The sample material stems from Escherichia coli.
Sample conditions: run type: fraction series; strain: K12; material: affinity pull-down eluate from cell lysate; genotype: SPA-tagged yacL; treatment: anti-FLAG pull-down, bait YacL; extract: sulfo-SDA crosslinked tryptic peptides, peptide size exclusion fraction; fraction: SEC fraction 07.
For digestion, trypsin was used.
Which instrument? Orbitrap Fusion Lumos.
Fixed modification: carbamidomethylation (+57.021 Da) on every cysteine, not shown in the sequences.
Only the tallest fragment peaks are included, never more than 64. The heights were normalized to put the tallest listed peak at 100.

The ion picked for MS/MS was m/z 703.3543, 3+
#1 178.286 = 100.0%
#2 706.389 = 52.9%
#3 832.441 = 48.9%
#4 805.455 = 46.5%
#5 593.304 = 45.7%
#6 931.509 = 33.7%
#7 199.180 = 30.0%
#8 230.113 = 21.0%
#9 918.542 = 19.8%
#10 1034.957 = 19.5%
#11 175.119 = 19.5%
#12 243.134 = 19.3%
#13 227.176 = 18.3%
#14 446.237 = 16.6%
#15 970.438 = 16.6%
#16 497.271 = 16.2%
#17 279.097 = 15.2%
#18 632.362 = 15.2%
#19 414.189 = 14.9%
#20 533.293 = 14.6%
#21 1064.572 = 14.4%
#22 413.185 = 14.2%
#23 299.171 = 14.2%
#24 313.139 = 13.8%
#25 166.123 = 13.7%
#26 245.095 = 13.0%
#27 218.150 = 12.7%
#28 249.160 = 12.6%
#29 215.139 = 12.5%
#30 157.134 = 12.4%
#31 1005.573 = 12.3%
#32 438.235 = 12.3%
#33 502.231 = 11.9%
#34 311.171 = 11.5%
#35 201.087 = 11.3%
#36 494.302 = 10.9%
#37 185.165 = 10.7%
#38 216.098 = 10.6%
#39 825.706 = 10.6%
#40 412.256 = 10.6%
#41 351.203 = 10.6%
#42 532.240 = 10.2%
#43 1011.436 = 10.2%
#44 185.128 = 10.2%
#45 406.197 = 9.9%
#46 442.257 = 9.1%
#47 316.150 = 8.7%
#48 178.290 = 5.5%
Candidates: {"[Gln->pyro-Glu]-QYAPM[Oxidation]SVAQQSLVLFAAER": 0.90}
Formula: C94H146N24O29S | Calculated mass: 2107.0408 Da | Mass error: +0.1 ppm | Intensity explained: 26% | Protein match: ATP synthase subunit alpha (atpA, P0ABB2) | Protein positions: 435-453 | Protein's organism: Escherichia coli | Neutral mass: 2107.041 Da | Order not fixed by the main ion series: Q1-Q10, A16-E18
Interpreted peaks:
y1: 175.119
int VAQ: 299.171
y4: 446.237
int PM[Oxidation]SVA: 502.231
y5: 593.304
y6: 706.389
y7: 805.455
y8: 918.542
y9: 1005.573